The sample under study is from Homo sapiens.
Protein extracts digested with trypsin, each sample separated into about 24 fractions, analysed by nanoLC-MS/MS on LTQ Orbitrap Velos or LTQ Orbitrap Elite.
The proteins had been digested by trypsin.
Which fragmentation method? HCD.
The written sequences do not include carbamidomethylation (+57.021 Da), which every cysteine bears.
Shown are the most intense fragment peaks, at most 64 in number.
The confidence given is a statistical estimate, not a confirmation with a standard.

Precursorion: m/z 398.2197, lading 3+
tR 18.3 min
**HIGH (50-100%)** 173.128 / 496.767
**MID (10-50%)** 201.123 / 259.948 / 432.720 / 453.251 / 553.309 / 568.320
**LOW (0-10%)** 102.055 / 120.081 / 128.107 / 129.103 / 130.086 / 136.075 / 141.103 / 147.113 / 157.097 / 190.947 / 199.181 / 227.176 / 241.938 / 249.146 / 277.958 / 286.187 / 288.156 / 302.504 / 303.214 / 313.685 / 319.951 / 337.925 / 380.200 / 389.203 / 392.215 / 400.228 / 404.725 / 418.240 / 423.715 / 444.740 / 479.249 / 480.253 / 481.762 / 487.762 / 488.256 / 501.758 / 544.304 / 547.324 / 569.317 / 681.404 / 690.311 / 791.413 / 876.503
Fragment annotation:
147.113: y1
303.214: y2
418.240: y3
404.725: y6^2
453.251: y7^2
302.504: y7^3
496.767: y8^2
553.309: y9^2
201.123: b2
288.156: b3
129.103: y1-18
130.086: y1-17
286.187: y2-17
400.228: y3-18
791.413: y6-17
444.740: y7-17^2
487.762: y8-18^2
488.256: y8-17^2
544.304: y9-18^2
173.128: a2
392.215: precursor-18^3
120.081: immonium F
Sequence: SLSPSFRDRK
Confidence: very high
Other candidates: n/a
Modifications: none; Backbone bonds with an ion: 7 of 9; Neutral mass: 1191.637 Da